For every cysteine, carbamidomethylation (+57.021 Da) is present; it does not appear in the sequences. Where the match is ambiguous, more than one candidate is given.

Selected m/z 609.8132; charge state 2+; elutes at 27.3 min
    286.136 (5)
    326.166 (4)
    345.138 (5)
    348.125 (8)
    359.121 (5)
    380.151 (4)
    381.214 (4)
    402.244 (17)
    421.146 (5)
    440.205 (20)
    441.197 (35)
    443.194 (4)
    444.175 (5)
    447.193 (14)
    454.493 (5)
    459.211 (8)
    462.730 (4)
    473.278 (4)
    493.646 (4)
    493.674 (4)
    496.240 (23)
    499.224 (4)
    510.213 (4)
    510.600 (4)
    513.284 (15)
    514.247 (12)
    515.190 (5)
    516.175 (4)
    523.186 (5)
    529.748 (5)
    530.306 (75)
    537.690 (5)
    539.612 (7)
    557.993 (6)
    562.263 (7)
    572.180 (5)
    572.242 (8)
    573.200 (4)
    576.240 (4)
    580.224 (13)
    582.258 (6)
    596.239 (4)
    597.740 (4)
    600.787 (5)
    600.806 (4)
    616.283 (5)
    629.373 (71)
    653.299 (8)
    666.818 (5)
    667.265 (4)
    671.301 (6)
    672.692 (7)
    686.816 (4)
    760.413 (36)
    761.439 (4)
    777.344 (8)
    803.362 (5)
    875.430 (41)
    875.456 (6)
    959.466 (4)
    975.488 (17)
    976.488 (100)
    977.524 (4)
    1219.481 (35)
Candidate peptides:
1. EITDMVQVQR: 0.99
Mods: none
Formula: C50H87N15O18S
Mass error: +3.6 ppm
Share of listed intensity explained: 58%
Backbone bonds with an ion: 6 of 9
Observed mass: 1217.612 Da
Annotation: 326.166 b3-H2O+ | 348.125 TDM internal | 402.244 y3+ | 441.197 b4-H2O+ | 447.193 TDMV internal | 459.211 b4+ | 513.284 y4-NH3+ | 530.306 y4+ | 572.242 b5-H2O+ | 600.806 p-H2O++ | 629.373 y5+ | 671.301 b6-H2O+ | 760.413 y6+ | 875.430 y7+ | 959.466 y8-NH3+ | 976.488 y8+

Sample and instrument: The sample derives from Brucella abortus. The sample: material: cell lysate; extract: Strep-tag affinity pull-down of MpcA (MagStrep XT beads). The proteins had been digested by trypsin. Instrument | timsTOF Pro.